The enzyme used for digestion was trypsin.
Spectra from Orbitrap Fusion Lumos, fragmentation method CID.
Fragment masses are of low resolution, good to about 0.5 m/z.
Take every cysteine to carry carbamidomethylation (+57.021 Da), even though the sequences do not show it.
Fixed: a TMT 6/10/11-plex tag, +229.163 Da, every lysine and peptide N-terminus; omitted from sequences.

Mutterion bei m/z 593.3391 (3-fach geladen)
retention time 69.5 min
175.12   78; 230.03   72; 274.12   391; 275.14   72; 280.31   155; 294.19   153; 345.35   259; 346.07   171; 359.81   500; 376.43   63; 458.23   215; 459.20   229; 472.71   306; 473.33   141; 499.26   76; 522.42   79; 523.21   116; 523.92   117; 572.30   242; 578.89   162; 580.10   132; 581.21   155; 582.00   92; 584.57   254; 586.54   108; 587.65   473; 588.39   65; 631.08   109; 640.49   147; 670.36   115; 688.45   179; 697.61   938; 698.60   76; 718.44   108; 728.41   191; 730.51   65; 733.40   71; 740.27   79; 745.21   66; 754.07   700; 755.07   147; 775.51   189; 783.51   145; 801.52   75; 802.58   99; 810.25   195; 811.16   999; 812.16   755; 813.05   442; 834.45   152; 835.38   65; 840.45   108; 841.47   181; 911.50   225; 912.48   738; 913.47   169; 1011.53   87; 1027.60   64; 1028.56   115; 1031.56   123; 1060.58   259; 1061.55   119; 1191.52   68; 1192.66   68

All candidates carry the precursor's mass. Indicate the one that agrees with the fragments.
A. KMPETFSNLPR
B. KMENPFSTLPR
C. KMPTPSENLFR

Choose A, KMPETFSNLPR. Matched b and y fragment ions: 18 for A, 10 for B and 10 for C.

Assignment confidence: 99%
Labelled peaks: 697.61 = b8^2+, 754.07 = b9^2+, 359.81 = b2^2+, 472.71 = b4^2+, 1060.58 = y9, 688.45 = b8-H2O^2+, 834.45 = y7, 640.49 = b7^2+, 1061.55 = y9 13C, 523.21 = b5^2+, 718.44 = b2, 802.58 = b10^2+, 175.12 = y1, 499.26 = y4, 733.40 = y6, 1192.66 = b6, 1191.52 = y10, 835.38 = y7 13C, 1027.60 = b5-H2O